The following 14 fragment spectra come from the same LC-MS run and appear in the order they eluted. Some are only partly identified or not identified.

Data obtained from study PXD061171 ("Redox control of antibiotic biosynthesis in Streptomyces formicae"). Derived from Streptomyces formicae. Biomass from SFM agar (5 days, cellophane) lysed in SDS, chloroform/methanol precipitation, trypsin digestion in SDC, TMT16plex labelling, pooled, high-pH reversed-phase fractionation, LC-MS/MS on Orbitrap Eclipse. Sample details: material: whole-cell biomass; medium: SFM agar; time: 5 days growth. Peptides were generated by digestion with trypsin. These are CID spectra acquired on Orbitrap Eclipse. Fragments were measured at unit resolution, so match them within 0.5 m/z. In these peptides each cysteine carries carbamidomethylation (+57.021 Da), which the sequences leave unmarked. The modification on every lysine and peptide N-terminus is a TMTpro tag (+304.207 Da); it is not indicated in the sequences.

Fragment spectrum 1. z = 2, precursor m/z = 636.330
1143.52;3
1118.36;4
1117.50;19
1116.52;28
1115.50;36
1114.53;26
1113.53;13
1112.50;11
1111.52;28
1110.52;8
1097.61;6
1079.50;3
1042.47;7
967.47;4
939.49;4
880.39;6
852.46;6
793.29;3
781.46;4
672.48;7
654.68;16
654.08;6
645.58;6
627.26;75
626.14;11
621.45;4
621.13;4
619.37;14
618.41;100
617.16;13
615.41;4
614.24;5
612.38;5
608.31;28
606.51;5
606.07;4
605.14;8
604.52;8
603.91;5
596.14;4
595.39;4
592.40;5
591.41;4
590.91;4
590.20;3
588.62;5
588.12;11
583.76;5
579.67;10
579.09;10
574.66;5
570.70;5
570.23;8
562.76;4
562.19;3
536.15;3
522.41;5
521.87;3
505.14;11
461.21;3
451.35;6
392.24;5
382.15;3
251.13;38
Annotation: 562.19 is y6, 793.29 is y9, 880.39 is y10, 392.24 is b1, 536.15 is b3, 781.46 is b6, 852.46 is b7, 939.49 is b8, 1097.61 is b10, 461.21 is b2-H2O, 1079.50 is b10-H2O, 451.35 is a2, 595.39 is a4, 627.26 is prec-H2O²⁺
Leading candidate: SSGSSAASSAR - very likely
Molecular formula: C43[13C]7H87N15[15N]2O21
Observed mass: 1270.645 Da

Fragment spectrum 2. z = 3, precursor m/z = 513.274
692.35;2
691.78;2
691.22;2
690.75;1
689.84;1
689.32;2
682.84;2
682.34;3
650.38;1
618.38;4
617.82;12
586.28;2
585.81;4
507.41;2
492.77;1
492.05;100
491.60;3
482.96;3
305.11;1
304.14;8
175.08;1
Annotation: 304.14 is y2, 617.82 is b8²⁺, 682.34 is b9²⁺
Leading candidate: RGQIQAM(ox)EER - toss-up
Observed mass: 1536.800 Da

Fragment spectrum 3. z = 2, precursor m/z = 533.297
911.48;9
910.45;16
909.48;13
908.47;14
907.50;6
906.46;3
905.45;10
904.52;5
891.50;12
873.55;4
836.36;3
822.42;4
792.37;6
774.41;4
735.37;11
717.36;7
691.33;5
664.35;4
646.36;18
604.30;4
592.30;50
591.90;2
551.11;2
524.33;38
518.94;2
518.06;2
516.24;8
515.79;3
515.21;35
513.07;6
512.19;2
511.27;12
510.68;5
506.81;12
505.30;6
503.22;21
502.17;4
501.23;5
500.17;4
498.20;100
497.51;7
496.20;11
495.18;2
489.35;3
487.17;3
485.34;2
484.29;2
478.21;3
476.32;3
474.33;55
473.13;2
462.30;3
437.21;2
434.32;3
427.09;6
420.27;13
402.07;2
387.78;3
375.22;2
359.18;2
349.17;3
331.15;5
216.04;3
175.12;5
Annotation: 175.12 is y1, 375.22 is y3, 474.33 is y4, 646.36 is y6, 420.27 is b1, 592.30 is b3, 691.33 is b4, 792.37 is b5, 891.50 is b6, 774.41 is b5-H2O, 873.55 is b6-H2O, 524.33 is prec-H2O²⁺
Leading candidate: DGDVTVR - near certain
Molecular formula: C38[13C]7H77N11[15N]2O16
Observed mass: 1064.579 Da

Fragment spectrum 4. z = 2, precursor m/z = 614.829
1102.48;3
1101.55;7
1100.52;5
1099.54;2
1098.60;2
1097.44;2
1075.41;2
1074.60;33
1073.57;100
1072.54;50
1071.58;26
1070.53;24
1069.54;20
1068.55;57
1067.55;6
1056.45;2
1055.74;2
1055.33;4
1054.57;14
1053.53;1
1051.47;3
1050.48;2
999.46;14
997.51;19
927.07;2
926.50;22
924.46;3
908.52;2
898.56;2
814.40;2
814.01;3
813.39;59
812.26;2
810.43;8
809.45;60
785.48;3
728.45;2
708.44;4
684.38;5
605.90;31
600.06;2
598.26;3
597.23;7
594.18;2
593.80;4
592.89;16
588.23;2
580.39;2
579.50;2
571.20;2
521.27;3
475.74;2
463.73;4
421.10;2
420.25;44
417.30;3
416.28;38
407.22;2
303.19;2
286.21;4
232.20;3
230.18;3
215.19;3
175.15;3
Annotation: 175.15 is y1, 232.20 is y2, 303.19 is y3, 416.28 is y4, 708.44 is y6, 809.45 is y7, 420.25 is b1, 521.27 is b2, 684.38 is b3, 813.39 is b4, 926.50 is b5, 997.51 is b6, 1054.57 is b7, 215.19 is y2-NH3, 286.21 is y3-NH3, 908.52 is b5-H2O, 785.48 is a4, 605.90 is prec-H2O²⁺, 417.30 is y4 M+1, 421.10 is b1 M+1, 810.43 is y7 M+1
Leading candidate: DTYEIAGR - near certain
Molecular formula: C47[13C]7H86N12[15N]2O18
Observed mass: 1227.643 Da

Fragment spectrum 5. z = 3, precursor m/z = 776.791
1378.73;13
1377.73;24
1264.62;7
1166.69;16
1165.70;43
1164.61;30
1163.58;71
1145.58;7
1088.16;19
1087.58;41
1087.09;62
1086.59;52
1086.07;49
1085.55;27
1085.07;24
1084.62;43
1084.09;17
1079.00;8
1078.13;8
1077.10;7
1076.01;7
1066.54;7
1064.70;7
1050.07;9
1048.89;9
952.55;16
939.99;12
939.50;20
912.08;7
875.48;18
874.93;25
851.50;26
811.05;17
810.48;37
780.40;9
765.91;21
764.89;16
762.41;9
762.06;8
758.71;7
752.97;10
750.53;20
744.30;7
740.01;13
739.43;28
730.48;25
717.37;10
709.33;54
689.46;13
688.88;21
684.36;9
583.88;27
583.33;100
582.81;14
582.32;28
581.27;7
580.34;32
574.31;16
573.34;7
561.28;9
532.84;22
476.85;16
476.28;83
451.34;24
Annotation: 451.34 is y1, 580.34 is y2, 709.33 is y3, 780.40 is y4, 851.50 is y5, 952.55 is y6, 476.85 is y6²⁺, 1066.54 is y7, 1163.58 is y8, 582.32 is y8²⁺, 1264.62 is y9, 1377.73 is y10, 476.28 is b3²⁺, 1064.70 is b4, 532.84 is b4²⁺, 1165.70 is b5, 583.33 is b5²⁺, 688.88 is b7²⁺, 739.43 is b8²⁺, 810.48 is b10²⁺, 874.93 is b11²⁺, 939.50 is b12²⁺, 762.41 is y4-H2O, 1145.58 is y8-H2O, 573.34 is y8-H2O²⁺, 730.48 is b8-H2O²⁺, 765.91 is b9-H2O²⁺, 581.27 is y2 M+1, 1164.61 is y8 M+1, 1166.69 is b5 M+1, 1378.73 is y10 M+1
Leading candidate: KVDLTPNTAAEEK - near certain
Molecular formula: C84[13C]21H177N19[15N]6O32
Observed mass: 2327.351 Da

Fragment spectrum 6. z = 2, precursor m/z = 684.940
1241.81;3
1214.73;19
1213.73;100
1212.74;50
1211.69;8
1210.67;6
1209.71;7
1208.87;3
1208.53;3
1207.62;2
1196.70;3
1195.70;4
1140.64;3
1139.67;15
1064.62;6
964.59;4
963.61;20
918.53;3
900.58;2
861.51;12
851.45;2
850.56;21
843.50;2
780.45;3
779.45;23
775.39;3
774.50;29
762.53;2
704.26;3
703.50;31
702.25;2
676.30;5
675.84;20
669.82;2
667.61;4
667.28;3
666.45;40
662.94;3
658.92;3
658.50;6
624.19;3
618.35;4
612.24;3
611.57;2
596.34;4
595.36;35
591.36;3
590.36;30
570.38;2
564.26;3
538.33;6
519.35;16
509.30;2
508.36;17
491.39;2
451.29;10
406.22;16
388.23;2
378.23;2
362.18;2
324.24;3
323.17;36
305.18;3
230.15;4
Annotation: 451.29 is y1, 508.36 is y2, 595.36 is y3, 666.45 is y4, 779.45 is y5, 850.56 is y6, 963.61 is y7, 406.22 is b1, 519.35 is b2, 590.36 is b3, 703.50 is b4, 774.50 is b5, 861.51 is b6, 918.53 is b7, 762.53 is y5-NH3, 843.50 is b6-H2O, 900.58 is b7-H2O, 378.23 is a1, 675.84 is prec-H2O²⁺, 509.30 is y2 M+1, 591.36 is b3 M+1, 596.34 is y3 M+1, 667.28 is y4 M+1, 775.39 is b5 M+1, 780.45 is y5 M+1, 851.45 is y6 M+1, 964.59 is y7 M+1
Leading candidate: TLALASGK - near certain
Molecular formula: C49[13C]14H111N11[15N]4O17
Observed mass: 1367.865 Da

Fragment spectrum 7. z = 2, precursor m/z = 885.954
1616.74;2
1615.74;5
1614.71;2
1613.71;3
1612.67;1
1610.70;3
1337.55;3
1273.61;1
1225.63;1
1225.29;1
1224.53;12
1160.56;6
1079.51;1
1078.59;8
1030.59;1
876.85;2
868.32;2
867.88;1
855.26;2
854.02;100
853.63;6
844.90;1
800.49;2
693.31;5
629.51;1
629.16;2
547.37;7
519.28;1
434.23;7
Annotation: 693.31 is y7, 1224.53 is y12, 1337.55 is y13, 434.23 is b1, 547.37 is b2, 800.49 is b5, 1078.59 is b7, 1225.63 is b8, 519.28 is a2, 876.85 is prec-H2O²⁺, 1079.51 is b7 M+1
Leading candidate: EIPGVYDM(ox)GGGLSR - very likely
Molecular formula: C70[13C]7H124N18[15N]2O25S
Observed mass: 1769.893 Da

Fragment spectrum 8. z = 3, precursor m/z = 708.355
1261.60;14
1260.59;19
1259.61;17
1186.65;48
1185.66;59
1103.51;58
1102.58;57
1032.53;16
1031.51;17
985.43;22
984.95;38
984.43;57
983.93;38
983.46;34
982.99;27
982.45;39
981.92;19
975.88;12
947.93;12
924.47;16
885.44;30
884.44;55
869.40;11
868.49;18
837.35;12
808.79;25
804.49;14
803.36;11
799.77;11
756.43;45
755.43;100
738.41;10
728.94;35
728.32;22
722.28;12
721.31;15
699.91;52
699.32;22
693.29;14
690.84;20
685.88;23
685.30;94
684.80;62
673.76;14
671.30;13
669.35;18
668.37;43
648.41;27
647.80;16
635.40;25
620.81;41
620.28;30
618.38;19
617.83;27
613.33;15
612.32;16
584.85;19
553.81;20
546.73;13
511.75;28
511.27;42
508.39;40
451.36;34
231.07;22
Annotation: 451.36 is y1, 508.39 is y2, 668.37 is y3, 755.43 is y4, 884.44 is y5, 511.27 is y6²⁺, 546.73 is y7²⁺, 721.31 is b3, 868.49 is b4, 1031.51 is b5, 1102.58 is b6, 620.81 is b7²⁺, 685.30 is b8²⁺, 728.32 is b9²⁺, 837.35 is b11²⁺, 738.41 is y4-NH3, 669.35 is y3 M+1, 756.43 is y4 M+1, 869.40 is b4 M+1, 885.44 is y5 M+1
Leading candidate: WTEFYAHESCGK - near certain
Molecular formula: C84[13C]14H141N19[15N]4O27S
Observed mass: 2122.043 Da

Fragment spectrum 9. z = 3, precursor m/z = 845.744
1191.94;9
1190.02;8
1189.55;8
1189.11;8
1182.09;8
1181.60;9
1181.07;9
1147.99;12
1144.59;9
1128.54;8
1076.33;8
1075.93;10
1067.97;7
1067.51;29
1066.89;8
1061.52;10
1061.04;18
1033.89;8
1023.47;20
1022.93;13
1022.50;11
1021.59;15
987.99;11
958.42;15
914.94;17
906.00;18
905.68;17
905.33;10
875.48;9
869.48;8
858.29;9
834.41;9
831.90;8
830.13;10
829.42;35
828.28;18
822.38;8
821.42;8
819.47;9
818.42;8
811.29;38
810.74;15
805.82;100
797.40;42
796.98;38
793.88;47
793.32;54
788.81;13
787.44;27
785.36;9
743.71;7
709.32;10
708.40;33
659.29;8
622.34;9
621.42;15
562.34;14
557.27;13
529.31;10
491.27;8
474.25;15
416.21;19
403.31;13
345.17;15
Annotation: 403.31 is y3, 474.25 is y4, 621.42 is y5, 708.40 is y6, 821.42 is y7, 805.82 is y15²⁺, 858.29 is b15²⁺, 1181.07 is b21²⁺, 831.90 is y16-H2O²⁺, 709.32 is y6 M+1
Leading candidate: SSYAAAAGEAEEGDTLSFADLR - very likely
Molecular formula: C102[13C]7H168N26[15N]2O41
Observed mass: 2534.210 Da

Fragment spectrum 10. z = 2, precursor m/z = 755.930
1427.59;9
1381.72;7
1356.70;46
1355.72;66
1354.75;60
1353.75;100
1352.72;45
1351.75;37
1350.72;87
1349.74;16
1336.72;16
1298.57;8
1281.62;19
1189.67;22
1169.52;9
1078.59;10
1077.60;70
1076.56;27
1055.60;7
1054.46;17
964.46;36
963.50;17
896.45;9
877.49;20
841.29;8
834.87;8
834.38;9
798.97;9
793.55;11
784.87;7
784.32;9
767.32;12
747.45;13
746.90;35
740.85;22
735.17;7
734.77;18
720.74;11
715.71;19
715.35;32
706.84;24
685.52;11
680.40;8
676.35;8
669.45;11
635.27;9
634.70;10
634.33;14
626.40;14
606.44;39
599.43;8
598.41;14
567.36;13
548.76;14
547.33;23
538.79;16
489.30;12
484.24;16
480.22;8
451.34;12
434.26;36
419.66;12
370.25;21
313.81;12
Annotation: 877.49 is y8, 964.46 is y9, 1077.60 is y10, 434.26 is b1, 547.33 is b2, 634.33 is b3, 963.50 is b7, 1076.56 is b8, 1189.67 is b9, 1336.72 is b10, 606.44 is a3, 746.90 is prec-H2O²⁺, 1078.59 is y10 M+1
Leading candidate: ELSGASNILFR - near certain
Molecular formula: C61[13C]7H112N16[15N]2O20
Observed mass: 1509.845 Da

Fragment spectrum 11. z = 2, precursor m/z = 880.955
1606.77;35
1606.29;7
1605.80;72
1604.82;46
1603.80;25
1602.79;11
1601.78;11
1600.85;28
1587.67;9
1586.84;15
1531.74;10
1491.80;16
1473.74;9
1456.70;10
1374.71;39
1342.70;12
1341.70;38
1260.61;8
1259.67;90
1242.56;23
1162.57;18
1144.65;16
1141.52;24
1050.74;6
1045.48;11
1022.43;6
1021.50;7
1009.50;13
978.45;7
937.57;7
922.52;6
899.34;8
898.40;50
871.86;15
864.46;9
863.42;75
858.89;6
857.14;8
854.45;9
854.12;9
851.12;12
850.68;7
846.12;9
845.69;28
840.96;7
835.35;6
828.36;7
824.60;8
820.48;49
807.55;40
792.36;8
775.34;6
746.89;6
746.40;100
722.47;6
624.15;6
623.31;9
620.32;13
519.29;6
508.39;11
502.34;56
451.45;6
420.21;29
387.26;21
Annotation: 387.26 is y3, 502.34 is y4, 863.42 is y7, 978.45 is y8, 1141.52 is y9, 1242.56 is y10, 1341.70 is y11, 420.21 is b1, 519.29 is b2, 620.32 is b3, 898.40 is b5, 1045.48 is b6, 1144.65 is b7, 1259.67 is b8, 1374.71 is b9, 1473.74 is b10, 1586.84 is b11, 871.86 is prec-H2O²⁺, 864.46 is y7 M+1, 899.34 is b5 M+1, 1260.61 is b8 M+1, 1342.70 is y11 M+1, 1587.67 is b11 M+1
Leading candidate: DVTYDFVDDVIR - near certain
Molecular formula: C73[13C]7H122N16[15N]2O26
Observed mass: 1759.895 Da

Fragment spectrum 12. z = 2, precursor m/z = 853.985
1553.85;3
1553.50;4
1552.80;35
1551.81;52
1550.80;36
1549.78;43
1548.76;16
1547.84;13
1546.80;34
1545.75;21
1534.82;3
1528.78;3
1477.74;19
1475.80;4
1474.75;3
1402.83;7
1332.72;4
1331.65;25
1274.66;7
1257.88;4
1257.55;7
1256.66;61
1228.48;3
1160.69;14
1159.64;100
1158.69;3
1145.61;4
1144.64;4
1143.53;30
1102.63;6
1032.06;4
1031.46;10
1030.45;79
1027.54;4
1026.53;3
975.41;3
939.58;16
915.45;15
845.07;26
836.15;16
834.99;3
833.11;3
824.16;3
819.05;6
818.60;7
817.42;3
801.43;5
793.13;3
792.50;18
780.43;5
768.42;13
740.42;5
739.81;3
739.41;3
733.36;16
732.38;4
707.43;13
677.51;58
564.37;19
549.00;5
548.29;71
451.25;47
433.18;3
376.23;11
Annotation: 451.25 is y1, 564.37 is y2, 677.51 is y3, 792.50 is y4, 939.58 is y5, 1102.63 is y6, 1159.64 is y7, 1274.66 is y8, 1331.65 is y9, 376.23 is b1, 433.18 is b2, 548.29 is b3, 768.42 is b5, 915.45 is b6, 1030.45 is b7, 1143.53 is b8, 1256.66 is b9, 740.42 is a5, 845.07 is prec-H2O²⁺, 1031.46 is b7 M+1, 1144.64 is b8 M+1, 1160.69 is y7 M+1, 1332.72 is y9 M+1
Leading candidate: AGDGYFDLLK - near certain
Molecular formula: C67[13C]14H125N13[15N]4O22
Observed mass: 1705.955 Da

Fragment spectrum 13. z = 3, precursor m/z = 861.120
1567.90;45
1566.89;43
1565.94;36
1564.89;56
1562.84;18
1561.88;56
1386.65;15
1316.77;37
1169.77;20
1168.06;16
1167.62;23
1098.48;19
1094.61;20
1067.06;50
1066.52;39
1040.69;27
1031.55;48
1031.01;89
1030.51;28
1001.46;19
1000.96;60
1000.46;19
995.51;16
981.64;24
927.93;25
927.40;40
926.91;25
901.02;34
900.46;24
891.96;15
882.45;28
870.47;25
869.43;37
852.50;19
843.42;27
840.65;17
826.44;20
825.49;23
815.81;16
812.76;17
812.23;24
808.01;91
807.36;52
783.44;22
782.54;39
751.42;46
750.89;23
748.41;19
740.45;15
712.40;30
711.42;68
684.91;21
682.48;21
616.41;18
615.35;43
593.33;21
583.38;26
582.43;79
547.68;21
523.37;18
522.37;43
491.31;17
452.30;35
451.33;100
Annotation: 451.33 is y1, 582.43 is y2, 711.42 is y3, 782.54 is y4, 869.43 is y5, 615.35 is b2, 825.49 is b4, 882.45 is b5, 1098.48 is b7, 750.89 is b10²⁺, 807.36 is b11²⁺, 900.46 is b13²⁺, 1000.96 is b15²⁺, 1066.52 is b16²⁺, 852.50 is y5-NH3, 583.38 is y2 M+1, 616.41 is b2 M+1, 783.44 is y4 M+1, 870.47 is y5 M+1
Leading candidate: FYPLGDTTWDLVSAEMK - near certain
Molecular formula: C107[13C]14H183N21[15N]4O34S
Observed mass: 2580.338 Da

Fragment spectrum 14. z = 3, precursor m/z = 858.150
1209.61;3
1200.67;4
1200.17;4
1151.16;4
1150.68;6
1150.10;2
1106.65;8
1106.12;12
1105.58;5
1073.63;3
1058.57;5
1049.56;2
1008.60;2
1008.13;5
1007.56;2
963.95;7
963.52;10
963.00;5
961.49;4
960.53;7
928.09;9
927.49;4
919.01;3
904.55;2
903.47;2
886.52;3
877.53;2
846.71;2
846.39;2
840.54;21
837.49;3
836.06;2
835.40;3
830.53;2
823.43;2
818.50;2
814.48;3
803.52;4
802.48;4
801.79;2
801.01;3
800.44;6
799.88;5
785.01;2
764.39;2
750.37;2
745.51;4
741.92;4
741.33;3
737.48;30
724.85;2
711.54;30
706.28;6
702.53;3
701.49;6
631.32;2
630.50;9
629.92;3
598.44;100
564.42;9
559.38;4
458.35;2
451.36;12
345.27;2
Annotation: 345.27 is y3, 458.35 is y4, 559.38 is y5, 630.50 is y6, 701.49 is y7, 802.48 is y8, 903.47 is y9, 1073.63 is y11, 764.39 is b5, 960.53 is b7, 963.52 is b17-H2O²⁺ or b17-NH3²⁺, 631.32 is y6 M+1, 702.53 is y7 M+1, 961.49 is b7 M+1
Leading candidate: TGGPM(ox)PVPLESLVATTAATLAVR - very likely
Molecular formula: C107[13C]7H195N27[15N]2O35S
Observed mass: 2571.428 Da